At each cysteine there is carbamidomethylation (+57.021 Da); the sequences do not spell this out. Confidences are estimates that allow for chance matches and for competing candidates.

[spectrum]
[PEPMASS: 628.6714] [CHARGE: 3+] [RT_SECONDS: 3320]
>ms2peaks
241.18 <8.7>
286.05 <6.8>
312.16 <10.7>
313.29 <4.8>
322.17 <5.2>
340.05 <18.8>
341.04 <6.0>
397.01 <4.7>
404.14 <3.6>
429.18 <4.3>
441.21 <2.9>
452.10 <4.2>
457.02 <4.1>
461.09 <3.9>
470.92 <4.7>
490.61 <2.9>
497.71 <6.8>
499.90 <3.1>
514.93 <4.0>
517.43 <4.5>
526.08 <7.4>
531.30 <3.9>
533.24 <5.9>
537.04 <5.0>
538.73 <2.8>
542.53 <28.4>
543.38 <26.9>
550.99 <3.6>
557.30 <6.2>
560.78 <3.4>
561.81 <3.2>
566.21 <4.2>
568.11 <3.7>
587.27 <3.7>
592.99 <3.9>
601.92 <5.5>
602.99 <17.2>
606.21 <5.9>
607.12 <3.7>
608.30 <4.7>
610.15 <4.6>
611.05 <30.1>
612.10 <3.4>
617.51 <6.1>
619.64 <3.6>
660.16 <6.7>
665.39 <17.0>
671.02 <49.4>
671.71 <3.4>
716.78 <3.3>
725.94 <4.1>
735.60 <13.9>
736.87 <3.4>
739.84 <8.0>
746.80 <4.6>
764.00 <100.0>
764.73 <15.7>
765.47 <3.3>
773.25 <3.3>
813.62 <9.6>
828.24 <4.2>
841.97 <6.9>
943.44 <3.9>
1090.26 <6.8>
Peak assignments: 587.27 y5, 671.02 y12^2, 735.60 y13^2 +E, 764.00 y14^2 +G, 813.62 y15^2 +V, 241.18 b2-18, 340.05 b3-18
Likeliest peptide: EEVGEEAIVELVENGK(+6.02)K(+6.02) [strong, 90%]
Chemical formula: C68[13C]12H134N20O31
Error: -0.1 ppm
Bond coverage: 5 of 16
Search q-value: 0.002
Protein match: Myosin-9 (Myh9, Q8VDD5)
Protein's organism: Mus musculus

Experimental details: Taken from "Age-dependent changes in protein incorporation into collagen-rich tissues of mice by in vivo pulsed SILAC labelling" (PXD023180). The origin of the sample is Mus musculus. Sample details: treatment: pulsed SILAC heavy lysine diet. Proteolysis: trypsin. Fragmentation used: CID. The fragment scans are low resolution (about ±0.5 m/z).